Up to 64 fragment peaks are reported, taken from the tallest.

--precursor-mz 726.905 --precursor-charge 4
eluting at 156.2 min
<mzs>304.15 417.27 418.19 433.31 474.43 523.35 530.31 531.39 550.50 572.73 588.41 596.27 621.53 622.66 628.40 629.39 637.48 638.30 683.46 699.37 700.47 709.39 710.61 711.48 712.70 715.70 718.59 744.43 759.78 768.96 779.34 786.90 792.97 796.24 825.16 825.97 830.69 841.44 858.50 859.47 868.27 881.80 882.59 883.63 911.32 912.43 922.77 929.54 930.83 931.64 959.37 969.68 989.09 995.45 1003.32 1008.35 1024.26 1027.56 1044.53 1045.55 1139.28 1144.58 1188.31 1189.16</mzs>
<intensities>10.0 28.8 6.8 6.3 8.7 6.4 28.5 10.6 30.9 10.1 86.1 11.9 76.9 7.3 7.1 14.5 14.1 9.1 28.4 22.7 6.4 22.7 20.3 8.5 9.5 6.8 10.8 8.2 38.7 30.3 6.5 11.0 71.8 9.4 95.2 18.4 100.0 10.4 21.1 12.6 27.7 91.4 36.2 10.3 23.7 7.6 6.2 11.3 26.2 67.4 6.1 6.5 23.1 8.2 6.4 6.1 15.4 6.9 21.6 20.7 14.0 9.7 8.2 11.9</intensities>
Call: (+229.16)-VTELEDK(+229.16)FDLLVDANDVILER (secure)
Mods: a TMT 6/10/11-plex tag on the N-terminus and a TMT 6/10/11-plex tag on K7 | Molecular formula: C124[13C]8H216N28[15N]2O42 | Protein: Exosome complex component 10 (EXOSC10, Q01780) | Observed mass: 2903.591 Da | Stretches of unproven order: V1-D6, F8-L10, E20-R21
Explained peaks: y2 at 304.15, y3 at 417.27, y4 at 530.31, y5 at 629.39, y6 at 744.43, y7 at 858.50, y8 at 929.54, y9 at 1044.53, y10(2+) at 572.73, y15(2+) at 995.45, b7(2+) at 637.48, b10(2+) at 825.16, b11(2+) at 881.80, b14(2+) at 1024.26, b17(2+) at 1188.31, y7-NH3 at 841.44, y9-NH3 at 1027.56, y3 isotope at 418.19, y7 isotope at 859.47

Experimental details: The sample under study is from Homo sapiens. Conditions of this sample: fraction: 5. The protease used was trypsin. These are CID spectra acquired on Orbitrap Fusion Lumos. Expect fragment mass errors of up to 0.5 m/z.